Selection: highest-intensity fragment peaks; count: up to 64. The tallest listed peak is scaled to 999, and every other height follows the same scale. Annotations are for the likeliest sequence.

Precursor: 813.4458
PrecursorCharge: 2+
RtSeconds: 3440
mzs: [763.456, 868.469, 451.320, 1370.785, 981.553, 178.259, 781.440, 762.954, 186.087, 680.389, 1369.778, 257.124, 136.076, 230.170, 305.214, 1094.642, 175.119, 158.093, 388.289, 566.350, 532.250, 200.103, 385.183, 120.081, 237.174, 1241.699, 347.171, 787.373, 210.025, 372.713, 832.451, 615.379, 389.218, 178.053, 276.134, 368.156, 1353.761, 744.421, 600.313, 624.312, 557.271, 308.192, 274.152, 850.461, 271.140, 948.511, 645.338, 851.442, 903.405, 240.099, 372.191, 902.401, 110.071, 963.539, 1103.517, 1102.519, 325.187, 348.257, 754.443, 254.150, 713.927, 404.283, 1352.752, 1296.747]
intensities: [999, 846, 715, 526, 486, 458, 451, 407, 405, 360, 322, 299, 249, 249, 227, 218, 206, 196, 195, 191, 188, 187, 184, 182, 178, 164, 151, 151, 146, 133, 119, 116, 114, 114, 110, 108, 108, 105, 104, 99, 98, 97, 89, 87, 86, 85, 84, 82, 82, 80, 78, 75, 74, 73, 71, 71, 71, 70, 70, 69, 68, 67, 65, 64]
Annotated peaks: 451.320 -> y(1) +K(tmtpro), 566.350 -> y(2) +D, 680.389 -> y(3) +N, 781.440 -> y(4) +T, 868.469 -> y(5) +S, 981.553 -> y(6) +L, 1094.642 -> y(7) +L, 1241.699 -> y(8) +F, 1369.778 -> y(9) +Q, 186.087 -> b(2) +NA, 257.124 -> b(3) +A, 385.183 -> b(4) +Q, 532.250 -> b(5) +F, 645.338 -> b(6) +L, 850.461 -> y(5)-H2O, 851.442 -> y(5)-NH3, 963.539 -> y(6)-H2O, 1352.752 -> y(9)-NH3, 240.099 -> b(3)-NH3, 368.156 -> b(4)-NH3, 158.093 -> a(2), 200.103 -> internal-AQ, 271.140 -> internal-AAQ, 276.134 -> internal-QF, 347.171 -> internal-AQF, 389.218 -> internal-QFL, 120.081 -> imm. F, 305.214 -> cleaved tag, 1370.785 -> y(9) 13C
Candidates, best first:
#1 NAAQFLLSTNDK(tmtpro) | firm
Calculated mass: 1624.8745 Da | Precursor mass error: +1.5 ppm | Explained intensity: 57% | From protein: Serine/threonine-protein phosphatase 2A 55 kDa regulatory subunit B alpha isoform (Ppp2r2a, Q6P1F6) | Position in protein: 106-117 | Organism: Mus musculus | Precursor neutral mass: 1624.877 Da

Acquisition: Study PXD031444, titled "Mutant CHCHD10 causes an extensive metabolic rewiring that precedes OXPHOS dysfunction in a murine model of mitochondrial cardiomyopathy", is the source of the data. The sample was obtained from Mus musculus. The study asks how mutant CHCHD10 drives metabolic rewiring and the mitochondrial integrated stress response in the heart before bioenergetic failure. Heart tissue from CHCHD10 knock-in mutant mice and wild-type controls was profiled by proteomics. Sample conditions: material: heart. Digestion enzyme: trypsin. Fragmentation: HCD; instrument: Orbitrap Fusion Lumos.